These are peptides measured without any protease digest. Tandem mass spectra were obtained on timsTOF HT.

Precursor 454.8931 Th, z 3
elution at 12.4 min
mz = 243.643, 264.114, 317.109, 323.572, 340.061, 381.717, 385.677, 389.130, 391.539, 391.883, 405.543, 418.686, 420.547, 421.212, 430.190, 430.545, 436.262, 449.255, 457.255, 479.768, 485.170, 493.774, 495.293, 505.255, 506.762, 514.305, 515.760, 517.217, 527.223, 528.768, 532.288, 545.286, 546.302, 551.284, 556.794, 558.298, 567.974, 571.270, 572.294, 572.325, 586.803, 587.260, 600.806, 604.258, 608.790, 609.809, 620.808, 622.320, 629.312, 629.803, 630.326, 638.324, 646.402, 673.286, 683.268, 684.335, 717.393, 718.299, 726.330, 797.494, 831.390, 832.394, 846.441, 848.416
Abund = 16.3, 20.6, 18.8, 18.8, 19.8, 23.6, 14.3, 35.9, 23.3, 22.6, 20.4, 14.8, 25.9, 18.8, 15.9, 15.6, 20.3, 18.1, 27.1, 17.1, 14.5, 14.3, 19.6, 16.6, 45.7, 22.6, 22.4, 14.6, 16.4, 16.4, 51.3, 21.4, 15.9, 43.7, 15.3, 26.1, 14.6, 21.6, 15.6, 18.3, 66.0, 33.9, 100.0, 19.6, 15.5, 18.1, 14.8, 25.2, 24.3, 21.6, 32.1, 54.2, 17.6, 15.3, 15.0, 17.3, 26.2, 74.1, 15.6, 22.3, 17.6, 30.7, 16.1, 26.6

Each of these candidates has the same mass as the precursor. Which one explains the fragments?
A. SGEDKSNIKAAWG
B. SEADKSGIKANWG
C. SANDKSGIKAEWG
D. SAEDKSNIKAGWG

SGEDKSNIKAAWG, option A.

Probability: 99%
Peak annotations: 532.288 y5+, 846.441 y8+, 545.286 y10++, 609.809 y11++, 638.324 y12++, 389.130 b4+, 517.217 b5+, 604.258 b6+, 718.299 b7+, 831.390 b8+, 515.760 b10++, 551.284 b11++, 600.806 y11-H2O++, 629.312 y12-H2O++, 629.803 y12-NH3++, 506.762 b10-H2O++, 430.190 int(GEDK), 457.255 int(KAAW)